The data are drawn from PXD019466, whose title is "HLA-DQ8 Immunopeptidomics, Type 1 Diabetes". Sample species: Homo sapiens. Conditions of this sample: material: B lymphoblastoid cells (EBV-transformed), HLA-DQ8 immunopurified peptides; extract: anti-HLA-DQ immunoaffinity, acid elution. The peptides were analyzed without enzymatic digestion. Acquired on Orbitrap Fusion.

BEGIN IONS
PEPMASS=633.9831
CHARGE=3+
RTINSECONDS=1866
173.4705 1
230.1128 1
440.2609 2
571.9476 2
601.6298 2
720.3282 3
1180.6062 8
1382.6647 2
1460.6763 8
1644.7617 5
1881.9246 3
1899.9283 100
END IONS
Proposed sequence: VRFDSDAASPREEPRAP
Certainty: 90%
Not ruled out: nothing close
PTMs: none
Theoretical neutral mass: 1898.9235 Da
Protein: HLA class I histocompatibility antigen, B alpha chain (HLA-B, P01889)
Order taken from the database: V1-R2, F3-D4, S5-D6, A7-E13, P14-P17
Assigned peaks:
230.1128 → int. AAS
440.2609 → y4
720.3282 → b6
1180.6062 → y11
1382.6647 → y13
1460.6763 → b13
1644.7617 → y15
1899.9283 → precursor